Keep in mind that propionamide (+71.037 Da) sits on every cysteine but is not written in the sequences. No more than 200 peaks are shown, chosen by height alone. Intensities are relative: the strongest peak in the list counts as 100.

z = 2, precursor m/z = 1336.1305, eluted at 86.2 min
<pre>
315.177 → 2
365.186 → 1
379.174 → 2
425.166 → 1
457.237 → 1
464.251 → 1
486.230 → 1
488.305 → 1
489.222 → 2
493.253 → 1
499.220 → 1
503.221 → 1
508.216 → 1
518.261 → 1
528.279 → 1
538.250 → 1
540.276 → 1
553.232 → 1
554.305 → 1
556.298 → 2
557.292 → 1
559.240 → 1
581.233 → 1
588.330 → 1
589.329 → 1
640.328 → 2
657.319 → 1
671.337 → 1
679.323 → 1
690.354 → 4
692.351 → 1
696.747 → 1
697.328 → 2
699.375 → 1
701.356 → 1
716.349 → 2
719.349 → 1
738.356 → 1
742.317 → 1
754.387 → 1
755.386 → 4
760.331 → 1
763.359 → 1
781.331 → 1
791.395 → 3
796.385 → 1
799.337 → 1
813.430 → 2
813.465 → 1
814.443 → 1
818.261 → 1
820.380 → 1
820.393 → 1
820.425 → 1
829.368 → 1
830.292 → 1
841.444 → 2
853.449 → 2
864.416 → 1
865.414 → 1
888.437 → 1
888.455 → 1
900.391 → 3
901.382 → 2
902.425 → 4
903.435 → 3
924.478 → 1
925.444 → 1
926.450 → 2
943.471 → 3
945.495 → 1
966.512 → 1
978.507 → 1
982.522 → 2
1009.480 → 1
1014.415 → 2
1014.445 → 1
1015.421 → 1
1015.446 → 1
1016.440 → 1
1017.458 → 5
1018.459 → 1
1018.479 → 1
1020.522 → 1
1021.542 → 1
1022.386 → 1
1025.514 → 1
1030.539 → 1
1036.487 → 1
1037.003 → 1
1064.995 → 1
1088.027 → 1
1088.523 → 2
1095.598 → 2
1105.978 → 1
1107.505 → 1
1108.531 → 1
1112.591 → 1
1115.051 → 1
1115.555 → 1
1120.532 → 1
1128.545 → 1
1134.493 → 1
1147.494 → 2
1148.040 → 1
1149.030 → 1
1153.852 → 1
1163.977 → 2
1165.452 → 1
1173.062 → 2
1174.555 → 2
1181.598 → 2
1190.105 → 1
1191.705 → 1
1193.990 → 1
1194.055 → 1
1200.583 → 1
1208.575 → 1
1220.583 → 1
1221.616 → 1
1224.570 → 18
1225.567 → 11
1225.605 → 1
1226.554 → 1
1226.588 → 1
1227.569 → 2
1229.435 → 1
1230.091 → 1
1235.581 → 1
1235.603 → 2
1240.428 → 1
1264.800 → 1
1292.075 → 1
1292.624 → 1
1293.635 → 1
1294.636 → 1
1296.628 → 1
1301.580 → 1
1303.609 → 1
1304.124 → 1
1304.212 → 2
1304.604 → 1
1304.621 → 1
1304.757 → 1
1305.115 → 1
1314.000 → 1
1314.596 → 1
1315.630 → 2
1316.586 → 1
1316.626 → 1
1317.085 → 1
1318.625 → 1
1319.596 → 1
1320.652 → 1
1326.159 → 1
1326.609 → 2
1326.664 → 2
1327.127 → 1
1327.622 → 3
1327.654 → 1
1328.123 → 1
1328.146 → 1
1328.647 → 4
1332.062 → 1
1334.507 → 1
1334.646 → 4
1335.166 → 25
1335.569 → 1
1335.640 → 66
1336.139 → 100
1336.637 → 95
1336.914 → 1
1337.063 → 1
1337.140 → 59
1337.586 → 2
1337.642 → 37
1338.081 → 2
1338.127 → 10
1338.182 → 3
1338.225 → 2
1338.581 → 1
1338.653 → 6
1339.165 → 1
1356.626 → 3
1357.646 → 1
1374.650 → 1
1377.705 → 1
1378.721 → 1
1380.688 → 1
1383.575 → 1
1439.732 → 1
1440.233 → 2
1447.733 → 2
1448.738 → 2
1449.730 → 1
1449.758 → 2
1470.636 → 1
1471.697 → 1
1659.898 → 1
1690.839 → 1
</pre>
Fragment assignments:
| m/z | ion |
|---|---|
| 379.174 | y3 |
| 508.216 | y4 |
| 799.337 | y6 |
| 900.391 | y7 |
| 1014.415 | y8 |
| 1224.570 | y10 |
| 557.292 | b5 |
| 943.471 | b9 |
| 1235.581 | b11 |
| 1447.733 | b13 |
| 315.177 | y3-CH4SO |
| 781.331 | y6-H2O |
| 1220.583 | y21-NH3++ |
| 640.328 | b6-H2O |
| 925.444 | b9-H2O |
| 926.450 | b9-NH3 |
| 1088.523 | b10-H2O |
| 1327.127 | parent-H2O++ |
| 1327.622 | parent-NH3++ |
| 1336.139 | parent++ |
| 457.237 | internal INTQ |
| 1015.421 | y8 isotope |
| 1225.567 | y10 isotope |
| 1328.123 | parent-NH3++ isotope |
| 1336.637 | parent++ isotope |
| 1337.140 | parent++ 2nd isotope |
| 1337.642 | parent++ 3rd isotope |
| 1448.738 | b13 isotope |
| 1449.730 | b13 2nd isotope |
Leading candidate: TIIDNTDLGYEVLPINTQYEGM(ox)R, probability 90%
Modified residues: oxidation on M22
Explained intensity: 52%
Cleavages seen: 9 of 22
Protein's organism: Homo sapiens
Probable second peptide in the scan: VWGNVGTVEWADPIEDPDPEVM(ox)AK [z=2] - y3 365.186, y4 464.251, y8 902.425, y9 1017.458, b10 1128.545, y12 1356.626

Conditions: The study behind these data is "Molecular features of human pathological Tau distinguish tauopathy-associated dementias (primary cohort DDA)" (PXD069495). The material is from Homo sapiens. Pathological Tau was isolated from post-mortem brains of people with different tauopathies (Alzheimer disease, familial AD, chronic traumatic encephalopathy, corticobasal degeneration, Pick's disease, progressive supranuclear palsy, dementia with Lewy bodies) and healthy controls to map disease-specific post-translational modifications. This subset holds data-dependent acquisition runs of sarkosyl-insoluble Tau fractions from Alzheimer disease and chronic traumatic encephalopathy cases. Sample details: material: cerebral cortex; clinical group: chronic traumatic encephalopathy; extract: sarkosyl-insoluble fraction. Proteins were cut into peptides with trypsin. The instrument in this experiment was timsTOF Pro.